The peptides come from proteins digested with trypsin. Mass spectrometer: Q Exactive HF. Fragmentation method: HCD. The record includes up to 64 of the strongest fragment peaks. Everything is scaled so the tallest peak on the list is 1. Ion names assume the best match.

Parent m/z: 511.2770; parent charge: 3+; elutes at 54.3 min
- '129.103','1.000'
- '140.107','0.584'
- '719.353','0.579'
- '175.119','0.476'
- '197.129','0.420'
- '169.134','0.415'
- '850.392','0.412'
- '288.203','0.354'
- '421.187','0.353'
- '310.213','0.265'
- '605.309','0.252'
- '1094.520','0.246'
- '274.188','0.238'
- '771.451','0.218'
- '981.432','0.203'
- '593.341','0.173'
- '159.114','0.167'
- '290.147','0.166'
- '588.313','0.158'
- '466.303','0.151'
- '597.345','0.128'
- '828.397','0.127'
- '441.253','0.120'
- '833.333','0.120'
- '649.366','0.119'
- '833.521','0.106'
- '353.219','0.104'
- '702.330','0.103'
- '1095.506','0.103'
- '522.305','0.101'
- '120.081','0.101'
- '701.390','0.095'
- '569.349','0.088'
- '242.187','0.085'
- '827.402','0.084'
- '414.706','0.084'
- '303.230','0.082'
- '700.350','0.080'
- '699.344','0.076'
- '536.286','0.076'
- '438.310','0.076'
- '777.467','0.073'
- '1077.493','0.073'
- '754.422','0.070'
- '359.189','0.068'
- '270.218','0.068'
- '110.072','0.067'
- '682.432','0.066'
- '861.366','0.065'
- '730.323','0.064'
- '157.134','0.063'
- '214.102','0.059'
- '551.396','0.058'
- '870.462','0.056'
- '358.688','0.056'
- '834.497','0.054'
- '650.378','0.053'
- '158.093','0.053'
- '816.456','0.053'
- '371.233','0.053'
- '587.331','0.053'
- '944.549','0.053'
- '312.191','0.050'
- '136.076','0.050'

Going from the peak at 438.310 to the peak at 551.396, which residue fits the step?
The interval measures 113.086 and matches leucine or isoleucine (L/I), residue mass 113.084.

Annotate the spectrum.
175.119 = y1, 290.147 = y2, 421.187 = y3, 605.309 = y4, 719.353 = y5, 850.392 = y6, 981.432 = y7, 1094.520 = y8, 242.187 = b2, 438.310 = b4, 551.396 = b5, 682.432 = b6, 158.093 = y1-NH3, 702.330 = y5-NH3, 1077.493 = y8-NH3, 310.213 = internal PVL, 441.253 = internal PVLM

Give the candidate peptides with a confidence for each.
IKPVLMMNK[+56.0262]MDR
Assignment confidence: 90%

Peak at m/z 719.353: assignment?
For m/z 719.353, the assignment is y5: the last 5 residues (NKMDR), charge 1+.

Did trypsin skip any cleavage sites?
Missed sites: 0.